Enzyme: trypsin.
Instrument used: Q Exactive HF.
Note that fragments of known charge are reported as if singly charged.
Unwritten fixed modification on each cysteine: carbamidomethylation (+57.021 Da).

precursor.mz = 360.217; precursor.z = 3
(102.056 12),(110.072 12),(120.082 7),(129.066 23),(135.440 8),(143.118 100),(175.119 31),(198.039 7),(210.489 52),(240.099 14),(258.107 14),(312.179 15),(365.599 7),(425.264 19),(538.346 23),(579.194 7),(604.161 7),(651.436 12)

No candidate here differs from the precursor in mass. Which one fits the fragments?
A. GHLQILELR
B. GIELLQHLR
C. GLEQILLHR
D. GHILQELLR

Answer: C
b and y ion matches: 1 for A, 2 for B, 5 for C and 1 for D.

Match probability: 99%
What each peak is:
* 143.118 = a2
* 175.119 = y1
* 538.346 = y4
* 425.264 = y3
* 312.179 = y2
* 240.099 = internal EQ-H2O
* 258.107 = internal EQ
* 651.436 = y5
* 102.056 = Imm-E
* 110.072 = Imm-H